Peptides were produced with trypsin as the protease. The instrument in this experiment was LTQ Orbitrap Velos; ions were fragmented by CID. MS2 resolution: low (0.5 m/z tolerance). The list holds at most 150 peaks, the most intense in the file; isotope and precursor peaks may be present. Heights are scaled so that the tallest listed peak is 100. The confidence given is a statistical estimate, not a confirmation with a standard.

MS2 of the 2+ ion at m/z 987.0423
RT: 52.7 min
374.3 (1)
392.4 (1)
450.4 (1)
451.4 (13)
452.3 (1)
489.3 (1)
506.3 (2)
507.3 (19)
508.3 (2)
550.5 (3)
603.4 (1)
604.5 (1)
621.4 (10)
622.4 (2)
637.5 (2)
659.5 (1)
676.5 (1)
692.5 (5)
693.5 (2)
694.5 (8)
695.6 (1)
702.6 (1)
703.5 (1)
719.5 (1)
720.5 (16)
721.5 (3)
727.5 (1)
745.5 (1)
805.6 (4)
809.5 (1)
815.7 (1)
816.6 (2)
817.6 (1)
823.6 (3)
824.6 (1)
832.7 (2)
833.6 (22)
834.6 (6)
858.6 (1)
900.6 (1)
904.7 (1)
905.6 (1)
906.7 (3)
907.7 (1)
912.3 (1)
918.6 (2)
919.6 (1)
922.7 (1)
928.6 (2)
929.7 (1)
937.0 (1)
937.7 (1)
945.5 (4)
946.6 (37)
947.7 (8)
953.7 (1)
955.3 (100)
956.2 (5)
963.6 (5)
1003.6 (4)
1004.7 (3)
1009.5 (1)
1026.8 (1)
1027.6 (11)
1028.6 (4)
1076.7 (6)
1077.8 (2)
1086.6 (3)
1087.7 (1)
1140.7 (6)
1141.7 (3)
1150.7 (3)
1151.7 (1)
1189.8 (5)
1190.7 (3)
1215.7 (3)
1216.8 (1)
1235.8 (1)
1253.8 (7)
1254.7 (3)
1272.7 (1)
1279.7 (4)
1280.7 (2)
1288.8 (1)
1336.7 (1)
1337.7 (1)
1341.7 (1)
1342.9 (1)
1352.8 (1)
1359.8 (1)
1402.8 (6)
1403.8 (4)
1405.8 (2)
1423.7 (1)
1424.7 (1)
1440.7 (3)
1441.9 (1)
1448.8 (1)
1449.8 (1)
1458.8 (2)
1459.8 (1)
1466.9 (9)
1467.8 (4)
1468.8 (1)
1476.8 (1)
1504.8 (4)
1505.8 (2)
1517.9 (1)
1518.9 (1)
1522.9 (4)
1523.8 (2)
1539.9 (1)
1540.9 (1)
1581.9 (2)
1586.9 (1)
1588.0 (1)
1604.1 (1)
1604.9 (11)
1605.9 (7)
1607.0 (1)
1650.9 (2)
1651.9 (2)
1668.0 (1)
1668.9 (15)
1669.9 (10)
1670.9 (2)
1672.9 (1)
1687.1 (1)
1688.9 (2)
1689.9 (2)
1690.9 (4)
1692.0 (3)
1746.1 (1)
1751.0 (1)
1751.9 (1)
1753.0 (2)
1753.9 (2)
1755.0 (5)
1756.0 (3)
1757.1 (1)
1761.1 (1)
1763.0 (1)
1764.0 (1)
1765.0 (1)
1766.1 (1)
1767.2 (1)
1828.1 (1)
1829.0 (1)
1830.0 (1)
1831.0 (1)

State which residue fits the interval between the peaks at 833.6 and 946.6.
They sit 113.0 apart, and that matches leucine or isoleucine (L/I) (residue mass 113.1).

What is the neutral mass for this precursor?
1972.070 Da, calculated as (m/z − 1.00728) × 2.

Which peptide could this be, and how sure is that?
[+304.2054]-SDNVLLGM[+15.9949]EGSVK[+304.2054] (0.99)

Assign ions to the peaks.
451.4 y1, 452.3 y1 iso1, 507.3 b2, 508.3 b2 iso1, 550.5 y2, 621.4 b3, 622.4 b3 iso1, 692.5 a4, 694.5 y4, 695.6 y4 iso1, 720.5 b4, 721.5 b4 iso1, 823.6 y5, 824.6 y5 iso1, 833.6 b5, 834.6 b5 iso1, 918.6 a6, 946.6 b6, 947.7 b6 iso1, 1003.6 b7, 1004.7 b7 iso1, 1027.6 y7, 1028.6 y7 iso1, 1140.7 y8, 1141.7 y8 iso1, 1150.7 b8, 1151.7 b8 iso1, 1253.8 y9, 1254.7 y9 iso1, 1279.7 b9, 1280.7 b9 iso1, 1466.9 y11, 1467.8 y11 iso1, 1504.8 b12-H2O, 1522.9 b12, 1523.8 b12 iso1

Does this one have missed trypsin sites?
Missed cleavages: none.

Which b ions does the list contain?
b2, b3, b4, b5, b6, b7, b8, b9 and b12.

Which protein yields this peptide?
Serine/threonine-protein kinase PAK 2 (Pak2, Q64303, Rattus norvegicus), residues 371 to 383.